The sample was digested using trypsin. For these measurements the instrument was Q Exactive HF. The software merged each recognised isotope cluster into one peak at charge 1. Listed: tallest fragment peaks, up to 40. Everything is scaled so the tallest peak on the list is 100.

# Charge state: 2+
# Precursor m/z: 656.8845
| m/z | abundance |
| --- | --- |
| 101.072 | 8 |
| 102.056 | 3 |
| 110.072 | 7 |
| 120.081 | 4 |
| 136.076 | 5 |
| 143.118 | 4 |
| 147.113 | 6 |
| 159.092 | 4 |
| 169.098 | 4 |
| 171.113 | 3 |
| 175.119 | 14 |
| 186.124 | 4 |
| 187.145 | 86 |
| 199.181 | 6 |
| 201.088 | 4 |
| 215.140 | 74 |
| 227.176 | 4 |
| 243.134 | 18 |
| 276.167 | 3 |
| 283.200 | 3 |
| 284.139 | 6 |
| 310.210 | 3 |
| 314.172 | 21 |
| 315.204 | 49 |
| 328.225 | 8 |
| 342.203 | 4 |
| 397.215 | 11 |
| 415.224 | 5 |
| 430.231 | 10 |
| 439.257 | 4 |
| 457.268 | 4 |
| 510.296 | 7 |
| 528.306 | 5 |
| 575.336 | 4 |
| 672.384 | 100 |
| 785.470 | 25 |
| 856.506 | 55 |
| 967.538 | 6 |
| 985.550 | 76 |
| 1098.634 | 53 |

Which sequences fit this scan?
TLIEALPWLTR
How sure: almost certain
Other possibilities: none in contention

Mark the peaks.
{"y1": 175.119, "y2": 276.167, "y4": 575.336, "y5": 672.384, "y6": 785.470, "y7": 856.506, "y8": 985.550, "y9": 1098.634, "b2": 215.140, "b3": 328.225, "b4": 457.268, "b5": 528.306, "y8-H2O": 967.538, "b3-H2O": 310.210, "b4-H2O": 439.257, "b5-H2O": 510.296, "a2": 187.145, "internal-LI-CO": 199.181, "internal-EA": 201.088, "internal-LI": 227.176, "internal-IE": 243.134, "internal-PW": 284.139, "internal-IEA": 314.172, "Imm-E": 102.056, "Imm-W": 159.092}